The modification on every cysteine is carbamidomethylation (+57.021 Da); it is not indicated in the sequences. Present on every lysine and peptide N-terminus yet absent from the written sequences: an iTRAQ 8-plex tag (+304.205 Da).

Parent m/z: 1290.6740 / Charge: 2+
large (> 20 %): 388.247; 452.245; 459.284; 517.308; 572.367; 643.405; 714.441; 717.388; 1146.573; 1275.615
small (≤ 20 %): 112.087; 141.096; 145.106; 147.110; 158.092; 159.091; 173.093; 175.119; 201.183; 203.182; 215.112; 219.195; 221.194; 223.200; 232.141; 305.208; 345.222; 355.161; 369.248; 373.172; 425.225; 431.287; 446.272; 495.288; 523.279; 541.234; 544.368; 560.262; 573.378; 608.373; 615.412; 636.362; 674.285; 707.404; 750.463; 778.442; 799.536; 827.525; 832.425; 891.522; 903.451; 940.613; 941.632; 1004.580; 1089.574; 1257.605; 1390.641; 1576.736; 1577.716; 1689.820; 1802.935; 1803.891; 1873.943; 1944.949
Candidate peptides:
* M[+15.9949]ALAALLWDEGSVADAEATLGR	99%
Modifications: oxidation on M1; Formula: C105[13C]7H182N29[15N]O37S; Explained intensity: 78%; Backbone bonds with an ion: 19 of 21; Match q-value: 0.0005; Species: Phaeodactylum tricornutum; Order taken from the database: S12-V13, A16-E17
Peak annotations: 112.087 imm. R-NH3, 158.092 y1-NH3+, 159.091 imm. W, 173.093 int(AT), 175.119 y1+, 215.112 y2-NH3+, 232.141 y2+, 345.222 y3+, 369.248 int(LAAL), 373.172 int(EGSV), 446.272 y4+, 452.245 b1+, 459.284 b2-CH4SO+, 495.288 a2+, 517.308 y5+, 523.279 b2+, 572.367 b3-CH4SO+, 608.373 a3+, 636.362 b3+, 643.405 b4-CH4SO+, 707.404 b4+, 714.441 b5-CH4SO+, 717.388 y7+, 778.442 b5+, 827.525 b6-CH4SO+, 832.425 y8+, 891.522 b6+, 903.451 y9+, 940.613 b7-CH4SO+, 1089.574 y11+, 1146.573 y12+, 1257.605 y13-H2O+, 1275.615 y13+, 1390.641 y14+, 1576.736 y15+, 1689.820 y16+, 1873.943 y18+, 1944.949 y19+

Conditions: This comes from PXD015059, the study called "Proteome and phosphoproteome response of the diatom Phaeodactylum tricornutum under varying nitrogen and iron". The sample was obtained from Phaeodactylum tricornutum. The sample: material: cells. Digest: trypsin. The instrument used was LTQ Orbitrap Velos.